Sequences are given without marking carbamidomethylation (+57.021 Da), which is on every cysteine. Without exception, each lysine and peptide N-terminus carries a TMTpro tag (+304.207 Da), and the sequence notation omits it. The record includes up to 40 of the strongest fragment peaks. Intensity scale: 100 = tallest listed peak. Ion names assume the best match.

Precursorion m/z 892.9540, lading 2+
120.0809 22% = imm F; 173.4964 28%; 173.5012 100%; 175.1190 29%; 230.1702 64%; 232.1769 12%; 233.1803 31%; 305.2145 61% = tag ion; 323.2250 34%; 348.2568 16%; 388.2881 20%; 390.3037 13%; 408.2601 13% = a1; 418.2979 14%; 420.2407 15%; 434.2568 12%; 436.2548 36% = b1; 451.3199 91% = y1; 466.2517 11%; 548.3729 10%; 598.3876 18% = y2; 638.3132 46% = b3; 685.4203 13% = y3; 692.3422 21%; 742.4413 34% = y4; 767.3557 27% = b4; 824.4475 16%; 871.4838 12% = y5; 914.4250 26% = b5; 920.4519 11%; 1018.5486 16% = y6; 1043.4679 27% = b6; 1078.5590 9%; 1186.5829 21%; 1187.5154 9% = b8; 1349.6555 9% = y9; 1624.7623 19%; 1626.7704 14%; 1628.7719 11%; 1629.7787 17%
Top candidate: MSDEFEGSFK
Assignment confidence: high
Other possibilities: -
Mods: only the fixed ones | Calculated mass: 1783.8948 Da | Precursor error: -0.7 ppm | Intensity explained: 46% | Bond coverage: 8 of 9 | Organism: Rattus norvegicus | Stretches of unproven order: S2-D3

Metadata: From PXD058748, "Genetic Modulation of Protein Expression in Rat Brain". Origin (species): Rattus norvegicus. Sample conditions: material: whole brain. Protein digestion was performed with trypsin. Fragmentation was carried out by HCD, with Orbitrap Fusion as the instrument.